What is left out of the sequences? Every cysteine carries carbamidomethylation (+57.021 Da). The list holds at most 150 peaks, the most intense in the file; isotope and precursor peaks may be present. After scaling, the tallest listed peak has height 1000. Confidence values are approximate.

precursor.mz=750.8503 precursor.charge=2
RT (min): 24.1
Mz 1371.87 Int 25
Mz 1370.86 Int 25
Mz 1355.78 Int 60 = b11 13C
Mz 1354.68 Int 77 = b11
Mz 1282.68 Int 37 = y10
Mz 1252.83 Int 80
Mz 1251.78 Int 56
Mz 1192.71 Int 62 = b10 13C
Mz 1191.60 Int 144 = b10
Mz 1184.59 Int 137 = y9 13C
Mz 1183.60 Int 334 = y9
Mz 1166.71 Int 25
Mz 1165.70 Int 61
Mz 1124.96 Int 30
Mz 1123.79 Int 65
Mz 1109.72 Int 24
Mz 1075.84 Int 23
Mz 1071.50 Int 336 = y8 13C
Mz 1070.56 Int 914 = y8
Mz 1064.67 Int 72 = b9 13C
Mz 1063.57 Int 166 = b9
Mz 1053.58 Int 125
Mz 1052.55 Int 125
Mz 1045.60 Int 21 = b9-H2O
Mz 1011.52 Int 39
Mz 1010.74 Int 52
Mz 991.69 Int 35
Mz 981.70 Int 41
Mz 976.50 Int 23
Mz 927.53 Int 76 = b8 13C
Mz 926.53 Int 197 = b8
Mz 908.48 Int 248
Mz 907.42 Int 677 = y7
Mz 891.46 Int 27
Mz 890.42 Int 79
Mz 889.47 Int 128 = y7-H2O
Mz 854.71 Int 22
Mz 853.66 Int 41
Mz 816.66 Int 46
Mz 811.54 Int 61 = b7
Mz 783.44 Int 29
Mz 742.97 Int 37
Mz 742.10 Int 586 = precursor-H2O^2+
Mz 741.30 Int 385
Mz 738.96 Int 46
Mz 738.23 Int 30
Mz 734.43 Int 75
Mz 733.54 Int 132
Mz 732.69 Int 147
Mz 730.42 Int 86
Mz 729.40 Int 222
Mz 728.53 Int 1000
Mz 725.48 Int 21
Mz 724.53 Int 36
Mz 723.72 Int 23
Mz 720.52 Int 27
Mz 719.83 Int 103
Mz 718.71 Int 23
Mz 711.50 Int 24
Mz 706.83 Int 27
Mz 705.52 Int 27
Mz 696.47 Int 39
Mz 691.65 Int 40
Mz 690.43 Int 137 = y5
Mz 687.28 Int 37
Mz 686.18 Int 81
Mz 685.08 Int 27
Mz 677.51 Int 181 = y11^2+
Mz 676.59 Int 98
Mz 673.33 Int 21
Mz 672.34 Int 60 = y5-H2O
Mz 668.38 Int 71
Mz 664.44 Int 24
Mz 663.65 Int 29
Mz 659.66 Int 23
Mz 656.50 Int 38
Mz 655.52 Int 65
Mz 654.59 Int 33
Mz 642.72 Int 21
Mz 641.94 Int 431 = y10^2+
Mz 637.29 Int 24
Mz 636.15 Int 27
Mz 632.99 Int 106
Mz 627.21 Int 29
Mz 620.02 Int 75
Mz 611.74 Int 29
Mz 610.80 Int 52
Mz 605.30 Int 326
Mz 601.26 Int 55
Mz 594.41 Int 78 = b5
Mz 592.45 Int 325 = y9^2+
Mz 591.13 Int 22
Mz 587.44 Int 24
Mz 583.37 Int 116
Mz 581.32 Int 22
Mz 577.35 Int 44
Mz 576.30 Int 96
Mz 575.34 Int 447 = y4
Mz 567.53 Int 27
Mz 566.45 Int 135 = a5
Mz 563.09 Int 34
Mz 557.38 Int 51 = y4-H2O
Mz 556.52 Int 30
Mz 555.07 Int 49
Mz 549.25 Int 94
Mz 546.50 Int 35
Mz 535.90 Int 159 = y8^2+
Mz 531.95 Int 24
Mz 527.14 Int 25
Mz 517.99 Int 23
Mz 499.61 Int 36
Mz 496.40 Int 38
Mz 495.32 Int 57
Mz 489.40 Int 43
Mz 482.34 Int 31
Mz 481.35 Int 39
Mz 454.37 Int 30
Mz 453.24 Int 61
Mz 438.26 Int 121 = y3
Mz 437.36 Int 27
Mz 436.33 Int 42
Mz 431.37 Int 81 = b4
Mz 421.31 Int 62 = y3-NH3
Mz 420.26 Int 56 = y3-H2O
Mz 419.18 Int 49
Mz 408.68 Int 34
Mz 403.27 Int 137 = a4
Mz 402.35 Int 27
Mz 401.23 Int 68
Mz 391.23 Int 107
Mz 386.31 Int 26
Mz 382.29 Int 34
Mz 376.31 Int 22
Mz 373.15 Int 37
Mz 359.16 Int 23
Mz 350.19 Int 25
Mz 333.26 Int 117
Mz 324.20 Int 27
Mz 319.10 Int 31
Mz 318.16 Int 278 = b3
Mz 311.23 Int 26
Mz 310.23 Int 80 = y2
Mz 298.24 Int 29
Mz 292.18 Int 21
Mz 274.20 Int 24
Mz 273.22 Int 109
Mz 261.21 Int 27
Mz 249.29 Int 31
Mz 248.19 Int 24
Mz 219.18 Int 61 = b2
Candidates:
1. FAVIYCGN(deam)HQYK, probability 99%
Modified residues: deamidation on N8; Calculated monoisotopic mass: 1499.6867 Da; Bond coverage: 10 of 11; Protein match: Large ribosomal subunit protein bL21m (Tb07.5F10.440, Q57UP4); Residues: 28-39; Observed mass: 1499.686 Da; Residues whose order the peaks leave open: C6-G7

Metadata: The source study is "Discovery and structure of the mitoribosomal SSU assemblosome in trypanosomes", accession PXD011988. The sample originates from Trypanosoma brucei brucei TREU927. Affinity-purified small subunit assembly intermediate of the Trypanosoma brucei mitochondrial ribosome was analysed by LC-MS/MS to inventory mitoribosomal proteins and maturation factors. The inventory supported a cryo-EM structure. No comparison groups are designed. Sample conditions: strain: TREU927; material: affinity-purified mitoribosomal small subunit assembly intermediate. Enzymatic digestion was performed using trypsin. Tandem mass spectra were obtained on LTQ Orbitrap Elite. Fragment tolerance: 0.5 m/z.